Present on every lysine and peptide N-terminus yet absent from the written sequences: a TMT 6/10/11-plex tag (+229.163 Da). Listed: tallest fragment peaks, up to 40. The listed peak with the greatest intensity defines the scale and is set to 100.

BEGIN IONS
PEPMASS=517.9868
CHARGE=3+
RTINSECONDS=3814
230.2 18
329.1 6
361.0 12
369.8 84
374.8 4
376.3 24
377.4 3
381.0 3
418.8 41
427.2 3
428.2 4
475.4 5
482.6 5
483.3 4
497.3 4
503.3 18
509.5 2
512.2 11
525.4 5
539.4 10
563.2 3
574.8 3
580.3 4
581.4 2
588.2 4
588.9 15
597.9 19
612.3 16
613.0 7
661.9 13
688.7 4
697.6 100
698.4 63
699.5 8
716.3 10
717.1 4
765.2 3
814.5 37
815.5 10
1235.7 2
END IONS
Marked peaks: [(376.3, "y1 +K"), (475.4, "y2 +V"), (716.3, "y4 +QL"), (427.2, "y5(2+) +D[+21.9819]"), (563.2, "y8(2+) +GTI"), (612.3, "y9(2+) +V"), (329.1, "b1 +V"), (428.2, "b2 +V"), (418.8, "b6(2+)"), (539.4, "b8(2+) +QL"), (588.9, "b9(2+) +V"), (525.4, "y7-H2O(2+)"), (512.2, "precursor-H2O(3+)"), (377.4, "y1 13C")]
Proposed sequence: VVGTIDQLVK + a sodium ion in place of a proton (+21.982 Da) (site open)
How sure: 0.90
Protein's organism: Homo sapiens

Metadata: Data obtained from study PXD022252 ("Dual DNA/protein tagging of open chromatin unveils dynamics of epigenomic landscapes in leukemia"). Species sampled: Homo sapiens. The digest was prepared with trypsin. Data were collected with CID fragmentation on LTQ Orbitrap. Low-resolution MS/MS; allow 0.5 m/z on fragment masses.